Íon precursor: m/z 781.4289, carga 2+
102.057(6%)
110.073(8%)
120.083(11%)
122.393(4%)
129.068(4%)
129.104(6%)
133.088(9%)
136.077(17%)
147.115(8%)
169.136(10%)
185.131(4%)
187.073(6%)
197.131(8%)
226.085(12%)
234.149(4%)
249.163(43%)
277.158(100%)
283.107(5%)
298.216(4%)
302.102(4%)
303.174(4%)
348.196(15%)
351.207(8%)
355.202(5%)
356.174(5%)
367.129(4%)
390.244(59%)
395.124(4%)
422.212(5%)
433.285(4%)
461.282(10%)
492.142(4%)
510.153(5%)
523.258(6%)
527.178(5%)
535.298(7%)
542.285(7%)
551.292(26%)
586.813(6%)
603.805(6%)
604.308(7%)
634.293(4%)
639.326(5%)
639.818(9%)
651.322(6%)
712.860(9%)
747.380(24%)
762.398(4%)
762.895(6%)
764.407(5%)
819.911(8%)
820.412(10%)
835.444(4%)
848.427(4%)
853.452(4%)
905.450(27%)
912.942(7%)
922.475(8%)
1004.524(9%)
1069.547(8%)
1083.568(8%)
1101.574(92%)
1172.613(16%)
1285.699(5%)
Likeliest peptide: LYLAPVGTPDISGMK, probability 99%
Modified residues: none
Error: +13.5 ppm
Bonds covered: 10 of 14
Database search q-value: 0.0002
Protein match: tRNA and rRNA cytosine-C5-methylases (C122C_1801, A0ABM9UYB3)
Position in protein: 363-377
Order taken from the database: L1-Y2, P9-D10, S12-M14
Fragment annotation: b(2) at 277.158, y(11) at 1101.574, b(3) at 390.244, a(2) at 249.163, y(9) at 905.450, y(11)++ at 551.292, y(7) at 747.380, immonium Y at 136.077, y(12) at 1172.613, int YLA at 348.196, int PV-CO at 169.136, b(4) at 461.282, y(10) at 1004.524, int PV at 197.131, y(1) at 147.115, y(11)-H2O at 1083.568, y(11)-H2O++ at 542.285, y(5) at 535.298, y(12)++ at 586.813, y(1)-H2O at 129.104, y(13) at 1285.699, y(4) at 422.212, int PVGT at 355.202, int LA at 185.131, a(4) at 433.285, y(8) at 848.427

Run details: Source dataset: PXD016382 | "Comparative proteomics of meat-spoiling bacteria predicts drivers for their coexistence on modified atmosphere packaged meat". Recorded for this sample: material: bacterial cells; medium: meat simulation medium; time: exponential growth phase. Protease: trypsin. Fragmentation was carried out by HCD, with Q Exactive HF-X as the instrument.